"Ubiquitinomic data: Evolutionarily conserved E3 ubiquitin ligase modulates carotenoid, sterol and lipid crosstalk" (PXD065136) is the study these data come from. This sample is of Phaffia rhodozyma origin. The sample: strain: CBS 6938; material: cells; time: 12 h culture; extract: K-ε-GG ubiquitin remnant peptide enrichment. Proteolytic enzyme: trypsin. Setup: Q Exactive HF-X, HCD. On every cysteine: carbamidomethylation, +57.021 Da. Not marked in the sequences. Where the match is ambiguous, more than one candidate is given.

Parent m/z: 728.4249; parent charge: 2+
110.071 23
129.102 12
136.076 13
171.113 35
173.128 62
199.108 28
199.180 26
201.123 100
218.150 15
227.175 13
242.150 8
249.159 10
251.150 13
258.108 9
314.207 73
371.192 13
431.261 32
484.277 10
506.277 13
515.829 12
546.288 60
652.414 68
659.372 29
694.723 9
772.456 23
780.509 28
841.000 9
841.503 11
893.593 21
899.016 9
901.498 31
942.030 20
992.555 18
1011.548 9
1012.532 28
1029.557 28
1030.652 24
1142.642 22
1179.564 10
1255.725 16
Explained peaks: y2+ +AK = 218.150, y4+ +NV = 431.261, y5+ +N[Deamidated] = 546.288, y6+ +I = 659.372, y7+ +L = 772.456, y8+ +E = 901.498, y9+ +Q = 1029.557, y10+ +I = 1142.642, y11+ +L = 1255.725, b2+ +TV = 201.123, b3+ +L = 314.207, y1-H2O+ = 129.102, y9-H2O+ = 1011.548, y9-NH3+ = 1012.532, y9-H2O++ = 506.277, a2+ = 173.128, internal-VA = 171.113, internal-LI-CO = 199.180, internal-LI = 227.175, internal-IQ = 242.150, internal-QE = 258.108, internal-IQE = 371.192, internal-LIQE = 484.277
Peptide: TVLIQELIN[Deamidated]NVAK [95%]
Formula: C65H114N16O21
From protein: ATP synthase subunit beta (A0A0F7ST58)
Location: 224-236
Species: Phaffia rhodozyma
Order not shown by the fragments: T1-V2, N10-V11, A12-K13